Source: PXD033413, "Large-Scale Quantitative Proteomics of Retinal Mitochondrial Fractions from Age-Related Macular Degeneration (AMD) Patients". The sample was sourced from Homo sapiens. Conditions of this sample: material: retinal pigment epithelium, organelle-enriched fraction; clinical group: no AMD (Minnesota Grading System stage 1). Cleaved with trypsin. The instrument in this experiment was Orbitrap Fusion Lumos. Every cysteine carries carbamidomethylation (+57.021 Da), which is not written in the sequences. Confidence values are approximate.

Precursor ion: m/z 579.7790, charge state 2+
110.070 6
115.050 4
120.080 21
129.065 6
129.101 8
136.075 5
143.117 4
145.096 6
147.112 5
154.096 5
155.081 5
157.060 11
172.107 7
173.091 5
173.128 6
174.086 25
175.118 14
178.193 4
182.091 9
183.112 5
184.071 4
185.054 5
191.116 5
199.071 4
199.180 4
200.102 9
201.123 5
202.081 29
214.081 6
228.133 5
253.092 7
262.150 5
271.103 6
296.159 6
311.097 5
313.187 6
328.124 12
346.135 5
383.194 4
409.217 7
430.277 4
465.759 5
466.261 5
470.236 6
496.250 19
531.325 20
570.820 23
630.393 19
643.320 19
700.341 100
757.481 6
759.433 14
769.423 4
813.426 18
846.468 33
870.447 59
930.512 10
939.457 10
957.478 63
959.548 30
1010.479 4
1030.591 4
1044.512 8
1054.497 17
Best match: NSSGLGFSFSR
Estimated confidence: almost certain
PTMs: none
Elemental formula: C50H75N15O17
Theoretical neutral mass: 1157.5465 Da
Matched intensity: 55%
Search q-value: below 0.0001
Assigned peaks:
y1+: 175.118
y2+: 262.150
y3+: 409.217
y4+: 496.250
y5+: 643.320
y6+: 700.341
y7+: 813.426
y8+: 870.447
y9+: 957.478
y10+: 1044.512
b2+: 202.081
b4+: 346.135
y9-H2O+: 939.457
y9-H2O++: 470.236
b2-H2O+: 184.071
b2-NH3+: 185.054
b3-H2O+: 271.103
b4-H2O+: 328.124
a2+: 174.086
internal-GLG: 228.133
imm F: 120.080
Likely interfering peptide: QALSEVTAALR (2+), giving b2+ 200.102, b3+ 313.187, y4+ 430.277, y5+ 531.325, y6+ 630.393, y7+ 759.433, y8+ 846.468, y9+ 959.548, y10+ 1030.591